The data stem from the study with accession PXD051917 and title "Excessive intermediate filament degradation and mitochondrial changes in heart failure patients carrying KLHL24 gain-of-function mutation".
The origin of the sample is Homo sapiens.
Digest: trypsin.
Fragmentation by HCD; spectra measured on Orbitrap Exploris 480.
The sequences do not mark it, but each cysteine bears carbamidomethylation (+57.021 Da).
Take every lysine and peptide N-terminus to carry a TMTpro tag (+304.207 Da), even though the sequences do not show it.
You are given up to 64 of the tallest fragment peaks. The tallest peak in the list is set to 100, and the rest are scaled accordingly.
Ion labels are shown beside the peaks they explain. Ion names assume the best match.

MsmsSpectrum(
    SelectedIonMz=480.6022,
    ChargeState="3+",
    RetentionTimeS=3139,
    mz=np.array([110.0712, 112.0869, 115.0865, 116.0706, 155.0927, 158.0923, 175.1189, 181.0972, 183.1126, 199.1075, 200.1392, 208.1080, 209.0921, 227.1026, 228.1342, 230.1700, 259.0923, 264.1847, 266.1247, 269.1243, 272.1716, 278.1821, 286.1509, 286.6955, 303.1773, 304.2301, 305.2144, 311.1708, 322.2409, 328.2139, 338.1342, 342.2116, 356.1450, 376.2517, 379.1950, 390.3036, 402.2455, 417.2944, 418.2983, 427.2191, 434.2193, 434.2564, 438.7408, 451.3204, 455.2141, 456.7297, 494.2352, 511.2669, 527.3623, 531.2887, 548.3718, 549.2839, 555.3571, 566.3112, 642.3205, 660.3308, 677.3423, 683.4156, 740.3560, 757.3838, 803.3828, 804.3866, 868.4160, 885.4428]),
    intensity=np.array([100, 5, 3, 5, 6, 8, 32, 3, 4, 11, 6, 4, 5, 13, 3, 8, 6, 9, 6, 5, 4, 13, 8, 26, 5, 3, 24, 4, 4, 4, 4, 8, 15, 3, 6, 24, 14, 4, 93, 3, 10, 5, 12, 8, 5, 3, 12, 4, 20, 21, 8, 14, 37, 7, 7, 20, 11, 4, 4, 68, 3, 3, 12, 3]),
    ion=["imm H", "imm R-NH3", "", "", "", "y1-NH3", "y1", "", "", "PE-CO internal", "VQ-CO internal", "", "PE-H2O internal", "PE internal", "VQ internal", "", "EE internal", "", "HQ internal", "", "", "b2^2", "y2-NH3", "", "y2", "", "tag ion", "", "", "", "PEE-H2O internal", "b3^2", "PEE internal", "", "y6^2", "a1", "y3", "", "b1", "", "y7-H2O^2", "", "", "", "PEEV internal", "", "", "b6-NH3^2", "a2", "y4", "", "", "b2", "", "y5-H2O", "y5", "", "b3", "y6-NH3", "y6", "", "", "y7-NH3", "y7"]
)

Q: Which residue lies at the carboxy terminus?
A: The residue is arginine (R).

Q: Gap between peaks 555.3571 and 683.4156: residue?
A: They sit 128.0585 apart, and that matches glutamine (Q) (residue mass 128.0586).

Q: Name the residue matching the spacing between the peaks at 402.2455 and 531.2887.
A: Spacing 129.0432 -> glutamate (E), residue mass 129.0426.

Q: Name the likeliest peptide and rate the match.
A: LHQPEEVQR - near certain, 99%